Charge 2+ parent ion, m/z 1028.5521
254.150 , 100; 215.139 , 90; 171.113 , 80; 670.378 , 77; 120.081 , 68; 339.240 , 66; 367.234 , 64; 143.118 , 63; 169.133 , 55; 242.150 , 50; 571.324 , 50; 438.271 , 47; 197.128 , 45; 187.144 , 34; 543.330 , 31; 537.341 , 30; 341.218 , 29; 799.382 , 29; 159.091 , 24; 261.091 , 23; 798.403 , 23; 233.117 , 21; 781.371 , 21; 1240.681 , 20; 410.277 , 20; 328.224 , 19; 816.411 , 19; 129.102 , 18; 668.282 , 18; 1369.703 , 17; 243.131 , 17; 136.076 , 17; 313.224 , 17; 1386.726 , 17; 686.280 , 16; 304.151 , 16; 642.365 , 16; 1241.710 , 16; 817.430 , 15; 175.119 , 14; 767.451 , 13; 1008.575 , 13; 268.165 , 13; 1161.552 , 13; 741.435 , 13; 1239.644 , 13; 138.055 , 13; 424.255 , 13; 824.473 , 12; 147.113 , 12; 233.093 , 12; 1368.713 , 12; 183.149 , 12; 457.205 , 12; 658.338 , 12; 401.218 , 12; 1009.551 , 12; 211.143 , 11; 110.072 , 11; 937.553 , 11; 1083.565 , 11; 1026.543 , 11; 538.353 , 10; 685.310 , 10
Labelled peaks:
- imm(F), 120.08
- a2, 187.14
- b2-H2O, 197.13
- b2, 215.14
- y2, 233.12
- int GIA, 242.15
- int PVG, 254.15
- int PLG, 268.17
- y3, 304.15
- b3, 328.22
- int VGIA, 341.22
- int PLGV, 367.23
- int VGFP, 401.22
- int PLGVG, 424.26
- int PVGIA, 438.27
- int PVGIAV, 537.34
- int PLGVGF, 571.32
- b6, 658.34
- y7, 670.38
- b8-H2O, 798.40
- b8-NH3, 799.38
- b8, 816.41
- y8, 817.43
- b10, 1026.54
- b11, 1083.57
- b13, 1239.64
- y13, 1240.68
- b14-H2O, 1368.71
- b14-NH3, 1369.70
- b14, 1386.73
Proposed sequence: TLITNDGTPLGVGFPVGIAVD [very strong, 99%]
Mods: none
Elemental formula: C93H150N22O30
Calculated monoisotopic mass: 2055.0888 Da
Mass error: +0.4 ppm
Explained intensity: 57%
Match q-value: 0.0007
Protein match: Low-density lipoprotein receptor-related protein 2 (Lrp2, A2ARV4)
Location: 1860-1880
Organism: Mus musculus
Residues whose order the peaks leave open: T1-L2, T4-D6, G7-T8, P9-L10, V12-G13, P15-I18, V20-D21

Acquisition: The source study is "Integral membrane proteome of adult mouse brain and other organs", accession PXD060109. Organism(s): Mus musculus. Digested with trypsin.